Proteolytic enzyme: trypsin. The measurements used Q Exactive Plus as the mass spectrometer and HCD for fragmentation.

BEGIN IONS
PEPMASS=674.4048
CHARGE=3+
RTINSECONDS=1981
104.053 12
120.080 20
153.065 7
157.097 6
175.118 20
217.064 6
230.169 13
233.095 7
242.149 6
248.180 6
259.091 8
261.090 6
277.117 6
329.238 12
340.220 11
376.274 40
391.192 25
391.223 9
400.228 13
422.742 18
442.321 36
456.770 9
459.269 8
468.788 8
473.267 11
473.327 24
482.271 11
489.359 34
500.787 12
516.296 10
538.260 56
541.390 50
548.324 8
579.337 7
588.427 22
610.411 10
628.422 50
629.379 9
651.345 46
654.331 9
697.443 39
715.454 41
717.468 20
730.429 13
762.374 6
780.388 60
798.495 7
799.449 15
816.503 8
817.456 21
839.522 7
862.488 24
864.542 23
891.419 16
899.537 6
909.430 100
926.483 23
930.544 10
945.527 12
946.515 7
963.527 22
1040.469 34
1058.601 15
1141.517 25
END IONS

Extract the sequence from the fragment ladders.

The precursor's neutral mass is 2020.193 Da, given m/z 674.4048 and charge 3+.

y series (read from the C-terminus; start 19.018, water plus a proton):
y1 376.274: +357.256 = K(+229.16)
y2 489.359: +113.085 = L/I
y3 588.427: +99.068 = V
y4 717.468: +129.041 = E
y5 864.542: +147.074 = F
From the end of the y ladder to the whole peptide (MH+): 1156.66 = a gap of unknown composition

b ions read from the N-terminal end; the starting point is a proton (1.007):
b? 516.296: +515.289 = a gap of unknown composition
b? 629.379: +113.083 = L/I
b? 730.429: +101.050 = T
b? 817.456: +87.027 = S
b? 930.544: +113.088 = L/I
b? 1058.601: +128.057 = Q

From b 1058.601, y 864.542 and the neutral mass: 99.06 = V

That gives [515.289 Da]LTSLQVFEVLK(tmt); these steps do not settle the rest. I and L are not distinguished.

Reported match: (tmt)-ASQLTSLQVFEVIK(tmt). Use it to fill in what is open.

(tmt)-ASQ weighs 515.291, for the gap of 515.289.
Total: 2020.197 Da calculated, 2020.193 Da from the precursor.

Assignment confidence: 99%
What each peak is: imm(F) (120.080) | intact tag (230.169) | y1 (376.274) | y2 (489.359) | b3 (516.296) | y3 (588.427) | b4 (629.379) | y4 (717.468) | b5 (730.429) | b6-H2O (799.449) | b6 (817.456) | y5 (864.542) | b7 (930.544) | b8 (1058.601)